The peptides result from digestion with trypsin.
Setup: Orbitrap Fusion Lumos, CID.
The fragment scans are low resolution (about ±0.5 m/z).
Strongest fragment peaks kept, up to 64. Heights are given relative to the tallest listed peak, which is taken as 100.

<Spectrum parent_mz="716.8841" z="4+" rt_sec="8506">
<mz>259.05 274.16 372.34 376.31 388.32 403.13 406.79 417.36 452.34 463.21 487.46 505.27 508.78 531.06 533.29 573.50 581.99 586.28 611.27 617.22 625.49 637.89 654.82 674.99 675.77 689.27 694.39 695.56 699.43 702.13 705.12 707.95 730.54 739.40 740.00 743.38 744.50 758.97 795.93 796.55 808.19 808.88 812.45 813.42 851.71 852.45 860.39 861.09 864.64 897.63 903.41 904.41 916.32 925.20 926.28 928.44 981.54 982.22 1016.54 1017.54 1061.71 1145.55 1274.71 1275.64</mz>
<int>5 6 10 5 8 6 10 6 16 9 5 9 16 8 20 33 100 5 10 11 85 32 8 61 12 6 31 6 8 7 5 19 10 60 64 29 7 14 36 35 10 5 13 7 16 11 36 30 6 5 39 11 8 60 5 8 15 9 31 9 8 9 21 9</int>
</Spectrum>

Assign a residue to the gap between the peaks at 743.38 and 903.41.
Delta = 160.03; match: cysteine (C) with carbamidomethylation (residue mass 160.03).

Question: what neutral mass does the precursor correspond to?
A neutral mass of 2863.507 Da follows from (m/z − 1.00728) × 4.

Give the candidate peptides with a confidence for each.
(+229.16)-TDSPLC(+57.02)IEEIEVSPPK(+229.16)AHEVR
Est. probability: 99%

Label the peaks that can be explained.
581.99 = y8++, 625.49 = y9++, 674.99 = y10++, 925.20 = y14++, 739.40 = y11++, 903.41 = b6, 860.39 = y13++, 795.93 = y12++, 637.89 = b9++, 694.39 = b10++, 1016.54 = b7, 743.38 = b5, 1274.71 = b9, 533.29 = b3, 851.71 = y13-H2O++ or b13++, 508.78 = b7++, 452.34 = b6++, 981.54 = y15++, 758.97 = b11++, 617.22 = y14+++, 904.41 = b6 isotope, 611.27 = y5, 372.34 = b5++, 730.54 = y11-H2O++, 1275.64 = b9 isotope, 1017.54 = b7 isotope, 1145.55 = b8, 505.27 = a3, 531.06 = y12+++, 1061.71 = y16++, 654.82 = y15+++, 744.50 = b5 isotope, 274.16 = y2, 403.13 = y3, 808.88 = b12++

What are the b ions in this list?
b3, b5, b6, b7, b8, b9, b10, b11 and b12.

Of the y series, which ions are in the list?
y2, y3, y5, y8, y9, y10, y11, y12, y13, y14, y15 and y16.